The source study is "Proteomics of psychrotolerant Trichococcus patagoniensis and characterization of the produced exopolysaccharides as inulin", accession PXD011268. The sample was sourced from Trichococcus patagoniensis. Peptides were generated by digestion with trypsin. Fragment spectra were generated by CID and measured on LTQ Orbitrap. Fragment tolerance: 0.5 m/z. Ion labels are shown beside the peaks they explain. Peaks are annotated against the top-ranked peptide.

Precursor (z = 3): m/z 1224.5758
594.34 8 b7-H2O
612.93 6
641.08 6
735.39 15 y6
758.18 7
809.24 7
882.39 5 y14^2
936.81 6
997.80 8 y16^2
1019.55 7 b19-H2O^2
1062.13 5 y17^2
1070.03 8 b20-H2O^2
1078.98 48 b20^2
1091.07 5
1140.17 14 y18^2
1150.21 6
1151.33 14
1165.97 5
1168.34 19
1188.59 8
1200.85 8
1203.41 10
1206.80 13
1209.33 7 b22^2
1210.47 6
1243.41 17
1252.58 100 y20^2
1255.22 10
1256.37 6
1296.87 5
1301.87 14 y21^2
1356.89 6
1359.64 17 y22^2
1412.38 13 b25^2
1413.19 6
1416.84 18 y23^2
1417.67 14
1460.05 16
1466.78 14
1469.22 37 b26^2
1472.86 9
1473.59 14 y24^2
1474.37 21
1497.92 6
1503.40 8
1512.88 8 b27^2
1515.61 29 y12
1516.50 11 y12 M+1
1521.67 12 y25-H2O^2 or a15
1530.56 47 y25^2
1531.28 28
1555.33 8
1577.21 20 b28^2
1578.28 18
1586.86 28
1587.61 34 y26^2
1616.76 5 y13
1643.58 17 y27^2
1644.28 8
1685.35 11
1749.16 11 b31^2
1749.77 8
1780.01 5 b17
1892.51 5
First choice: AGSGLLLNLDDVPQRETEM[Oxidation]TPYEM[Oxidation]MLSESQER
Confidence in the match: 60%
Runners-up: AGSGLLLNLDDVPQRETEM[Oxidation]TPYEMM[Oxidation]LSESQER, probability 40%
The doubt is over which residue is modified.
From protein: Phosphoribosylformylglycinamidine synthase subunit PurL (purL, A0A2T5IIH5); Measured neutral mass: 3670.706 Da